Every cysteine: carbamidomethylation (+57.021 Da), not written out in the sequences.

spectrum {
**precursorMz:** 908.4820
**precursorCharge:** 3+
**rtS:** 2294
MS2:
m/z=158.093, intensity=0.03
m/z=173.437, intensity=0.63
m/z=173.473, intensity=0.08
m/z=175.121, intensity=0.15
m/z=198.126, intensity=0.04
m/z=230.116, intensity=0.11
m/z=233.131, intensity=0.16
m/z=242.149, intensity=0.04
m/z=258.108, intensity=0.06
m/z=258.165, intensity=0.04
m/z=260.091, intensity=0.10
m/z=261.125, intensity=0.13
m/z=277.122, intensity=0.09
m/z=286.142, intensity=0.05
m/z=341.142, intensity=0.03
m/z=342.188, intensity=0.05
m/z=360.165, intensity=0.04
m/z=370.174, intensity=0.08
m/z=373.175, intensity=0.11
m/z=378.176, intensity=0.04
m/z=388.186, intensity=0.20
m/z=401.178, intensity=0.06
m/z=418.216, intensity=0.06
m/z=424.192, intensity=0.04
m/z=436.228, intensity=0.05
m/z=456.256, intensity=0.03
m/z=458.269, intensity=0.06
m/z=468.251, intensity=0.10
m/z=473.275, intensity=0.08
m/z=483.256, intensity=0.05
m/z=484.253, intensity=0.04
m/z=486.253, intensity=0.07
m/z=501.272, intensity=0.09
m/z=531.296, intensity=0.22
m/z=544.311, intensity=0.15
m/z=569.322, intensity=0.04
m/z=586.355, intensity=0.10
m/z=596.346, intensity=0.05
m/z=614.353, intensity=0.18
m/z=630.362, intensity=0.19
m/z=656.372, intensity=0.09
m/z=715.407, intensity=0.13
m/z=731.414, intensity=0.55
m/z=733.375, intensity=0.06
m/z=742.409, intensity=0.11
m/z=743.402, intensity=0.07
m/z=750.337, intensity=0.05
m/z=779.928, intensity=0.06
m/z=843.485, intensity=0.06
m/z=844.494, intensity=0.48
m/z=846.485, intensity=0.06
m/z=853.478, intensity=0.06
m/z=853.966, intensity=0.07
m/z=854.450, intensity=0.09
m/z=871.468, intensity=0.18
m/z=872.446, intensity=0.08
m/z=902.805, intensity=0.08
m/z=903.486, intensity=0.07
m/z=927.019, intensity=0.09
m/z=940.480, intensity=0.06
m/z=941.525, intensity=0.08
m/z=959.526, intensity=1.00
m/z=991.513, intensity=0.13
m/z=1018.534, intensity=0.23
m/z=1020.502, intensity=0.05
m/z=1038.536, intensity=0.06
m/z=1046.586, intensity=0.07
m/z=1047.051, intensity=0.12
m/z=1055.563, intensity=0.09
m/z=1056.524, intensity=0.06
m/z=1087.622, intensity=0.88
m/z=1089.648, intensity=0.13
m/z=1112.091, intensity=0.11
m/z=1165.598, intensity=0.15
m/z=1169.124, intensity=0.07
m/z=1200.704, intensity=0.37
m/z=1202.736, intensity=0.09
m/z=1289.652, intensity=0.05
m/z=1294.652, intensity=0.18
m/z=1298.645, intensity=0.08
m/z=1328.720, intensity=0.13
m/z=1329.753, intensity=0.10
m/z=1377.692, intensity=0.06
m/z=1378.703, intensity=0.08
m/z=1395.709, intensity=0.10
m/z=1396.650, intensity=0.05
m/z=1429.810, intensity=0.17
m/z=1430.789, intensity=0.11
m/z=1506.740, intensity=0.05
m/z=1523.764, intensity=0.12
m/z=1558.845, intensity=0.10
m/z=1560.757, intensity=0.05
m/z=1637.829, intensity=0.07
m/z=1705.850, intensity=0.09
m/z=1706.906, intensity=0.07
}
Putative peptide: KSGDLLQEFFETQIKDITVLNER
Confidence: confident, 99%
Elemental formula: C121H195N31O40
Matched intensity: 70%
Backbone bonds with an ion: 17 of 22
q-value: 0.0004
Source protein: Metallo-beta-lactamase domain protein (HMPREF0397_1186, D5RDA1)
Species: Fusobacterium nucleatum
Residues the ladder does not order: K1-D4, L20-E22
Explained peaks:
* 158.093 = y1-17
* 175.121 = y1
* 198.126 = b2-18
* 230.116 = int(TQ)
* 242.149 = int(LQ)
* 260.091 = int(SGD)
* 277.122 = int(EF)
* 286.142 = int(GDL)
* 370.174 = b4-18
* 373.175 = int(SGDL)
* 388.186 = b4
* 401.178 = y3-17
* 424.192 = int(EFF)
* 436.228 = b8^2+
* 473.275 = a5
* 483.256 = b5-18
* 484.253 = b5-17
* 501.272 = b5
* 531.296 = y4
* 544.311 = y9^2+
* 596.346 = b6-18
* 614.353 = b6
* 630.362 = y5
* 656.372 = y11-17^2+
* 715.407 = y12^2+
* 731.414 = y6
* 742.409 = b7
* 779.928 = y13^2+
* 844.494 = y7
* 853.478 = y14^2+
* 871.468 = b8
* 902.805 = precursor-17^3+
* 927.019 = y15^2+
* 940.480 = b16^2+
* 941.525 = y8-18
* 959.526 = y8
* 991.513 = y16^2+
* 1018.534 = b9
* 1038.536 = b18-18^2+
* 1047.051 = y17-17^2+
* 1055.563 = y17^2+
* 1087.622 = y9
* 1112.091 = y18^2+
* 1165.598 = b10
* 1200.704 = y10
* 1289.652 = y22-17^2+
* 1294.652 = b11
* 1377.692 = b12-18
* 1378.703 = b12-18 iso1
* 1395.709 = b12
* 1429.810 = y12
* 1506.740 = b13-17
* 1523.764 = b13
* 1558.845 = y13

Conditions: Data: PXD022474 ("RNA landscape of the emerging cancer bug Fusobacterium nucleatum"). This one is from Fusobacterium nucleatum subsp. nucleatum ATCC 23726. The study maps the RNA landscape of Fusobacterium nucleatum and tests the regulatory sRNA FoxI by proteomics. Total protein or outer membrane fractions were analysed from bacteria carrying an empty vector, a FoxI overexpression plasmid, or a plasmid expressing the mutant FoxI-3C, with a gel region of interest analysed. Recorded for this sample: strain: ATCC 23726. Peptides were generated by digestion with trypsin. Instrument: Orbitrap Fusion (fragmentation by HCD).